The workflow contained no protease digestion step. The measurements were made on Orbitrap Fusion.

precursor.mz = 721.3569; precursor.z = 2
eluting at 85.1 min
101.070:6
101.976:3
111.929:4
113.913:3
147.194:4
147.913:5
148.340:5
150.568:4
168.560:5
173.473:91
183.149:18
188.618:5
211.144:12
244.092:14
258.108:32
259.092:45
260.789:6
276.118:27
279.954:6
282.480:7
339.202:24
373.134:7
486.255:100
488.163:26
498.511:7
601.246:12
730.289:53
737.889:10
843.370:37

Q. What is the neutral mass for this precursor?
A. A neutral mass of 1440.699 Da follows from (m/z − 1.00728) × 2.

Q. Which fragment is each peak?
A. y2+ +QE (276.118); y4+ +PI (486.255); b2+ +NE (244.092); b3+ +E (373.134); b4+ +D (488.163); b5+ +I (601.246); b6+ +E (730.289); b7+ +I (843.370); y2-H2O+ (258.108); y2-NH3+ (259.092); IP-CO internal (183.149); IP internal (211.144); PIQ internal (339.202); imm. Q (101.070)

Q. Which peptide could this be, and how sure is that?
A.
1. NEEDIEIIPIQE [secure, 99%]

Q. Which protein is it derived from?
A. B-lymphocyte antigen CD20 (MS4A1, P11836), residues 258 to 269.

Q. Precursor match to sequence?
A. By calculation the m/z is 721.3565, which means an error of +0.6 ppm.

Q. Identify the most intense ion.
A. The annotation at m/z 486.255 is y4+, which stands for the last 4 residues (PIQE), charge 1+.

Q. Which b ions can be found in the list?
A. b2, b3, b4, b5, b6 and b7.